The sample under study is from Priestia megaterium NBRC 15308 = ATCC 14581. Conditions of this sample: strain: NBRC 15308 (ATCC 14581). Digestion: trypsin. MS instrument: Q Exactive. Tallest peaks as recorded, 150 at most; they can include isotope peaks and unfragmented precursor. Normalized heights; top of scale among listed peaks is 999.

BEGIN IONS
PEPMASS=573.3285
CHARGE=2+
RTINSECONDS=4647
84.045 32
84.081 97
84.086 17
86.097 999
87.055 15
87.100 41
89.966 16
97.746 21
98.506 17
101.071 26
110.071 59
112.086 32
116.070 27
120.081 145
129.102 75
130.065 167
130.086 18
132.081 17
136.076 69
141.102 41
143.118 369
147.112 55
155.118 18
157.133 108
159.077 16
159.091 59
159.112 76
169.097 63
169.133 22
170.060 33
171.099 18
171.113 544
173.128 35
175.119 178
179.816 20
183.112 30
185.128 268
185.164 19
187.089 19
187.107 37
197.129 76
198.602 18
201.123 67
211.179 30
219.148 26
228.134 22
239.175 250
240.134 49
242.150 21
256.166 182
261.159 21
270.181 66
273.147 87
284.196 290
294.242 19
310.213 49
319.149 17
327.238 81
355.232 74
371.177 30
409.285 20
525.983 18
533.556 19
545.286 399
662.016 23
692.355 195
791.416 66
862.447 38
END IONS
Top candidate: VALAVFPAAMR - 0.99
Elemental formula: C53H88N14O12S; Calculated mass: 1144.6427 Da; Precursor mass error: -0.2 ppm; Matched intensity: 69%; Bond coverage: 6 of 10; Protein: Sulfate adenylyltransferase (sat, A0A0B6AI89); Position in protein: 246-256; Precursor neutral mass: 1144.642 Da; Order not shown by the fragments: V1-A2, P7-M10
Fragment ions:
y1: 175.119
y5: 545.286
y5(2+): 273.147
y6: 692.355
y7: 791.416
b2: 171.113
b3: 284.196
b4: 355.232
a2: 143.118
a4: 327.238
int(PA-28): 141.102
int(AL-28): 157.133
int(PA): 169.097
int(AL): 185.128
int(PAA): 240.134
int(ALA): 256.166
int(PAAM): 371.177
L/I immonium: 86.097
R-17 immonium: 112.086
F immonium: 120.081
L/I immonium M+1: 87.100